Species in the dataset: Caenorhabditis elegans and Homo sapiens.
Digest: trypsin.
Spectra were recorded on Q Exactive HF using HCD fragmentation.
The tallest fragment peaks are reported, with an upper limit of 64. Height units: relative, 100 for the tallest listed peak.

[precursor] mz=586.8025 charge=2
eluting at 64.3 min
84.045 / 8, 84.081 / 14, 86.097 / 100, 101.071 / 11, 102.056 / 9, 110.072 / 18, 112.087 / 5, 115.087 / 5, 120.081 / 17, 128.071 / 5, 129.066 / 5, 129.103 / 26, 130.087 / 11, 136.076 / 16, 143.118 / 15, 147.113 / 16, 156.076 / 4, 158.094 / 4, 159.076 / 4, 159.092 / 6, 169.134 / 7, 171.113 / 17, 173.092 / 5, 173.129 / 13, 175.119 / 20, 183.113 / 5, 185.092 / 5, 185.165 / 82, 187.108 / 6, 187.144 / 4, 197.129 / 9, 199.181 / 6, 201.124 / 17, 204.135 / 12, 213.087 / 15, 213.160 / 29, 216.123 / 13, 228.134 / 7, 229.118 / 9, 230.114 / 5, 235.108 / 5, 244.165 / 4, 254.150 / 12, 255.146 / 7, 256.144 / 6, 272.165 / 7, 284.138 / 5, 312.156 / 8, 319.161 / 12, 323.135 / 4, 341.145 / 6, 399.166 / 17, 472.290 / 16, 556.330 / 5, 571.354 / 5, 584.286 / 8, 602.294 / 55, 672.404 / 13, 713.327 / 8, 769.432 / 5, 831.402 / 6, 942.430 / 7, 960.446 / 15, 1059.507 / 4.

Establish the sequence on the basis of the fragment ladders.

The precursor, m/z 586.8025 with charge state 2+, has neutral mass 1171.590 Da.

y series, C-terminal residue first, counted from water plus a proton (19.018):
y1 147.113: +128.095 = K
y2 204.135: +57.022 = G
y3 319.161: +115.026 = D
y5 602.294: +283.133 = maybe P + W; order not shown
y7 831.402: +229.108 = maybe Q + T; order not shown
y8 960.446: +129.044 = E
y9 1059.507: +99.061 = V
Interval from the last y ion to the full peptide (MH+): 113.09 = L/I

These singly charged ions give only part of the sequence: LVE[229.108 Da][283.133 Da]DGK. Leu and Ile weigh the same, so both are written L.

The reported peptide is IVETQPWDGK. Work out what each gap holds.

Gap 229.108 -> TQ (229.106)
Gap 283.133 -> PW (283.132)
The whole peptide comes to 1171.587 Da, against 1171.590 measured.

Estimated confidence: confident, 99%
Identified fragments:
84.045 immonium E-H2O
84.081 immonium K-NH3
86.097 immonium L/I
101.071 immonium Q
102.056 immonium E
129.103 y1-H2O
130.087 y1-NH3
147.113 y1
159.092 immonium W
185.165 a2
187.108 y2-NH3
201.124 internal-VE-CO
204.135 y2
213.160 b2
229.118 internal-VE
230.114 internal-TQ
256.144 internal-PW-CO
284.138 internal-PW
319.161 y3
399.166 internal-PWD
584.286 y5-H2O
602.294 y5
713.327 y6-NH3
831.402 y7
942.430 y8-H2O
960.446 y8
1059.507 y9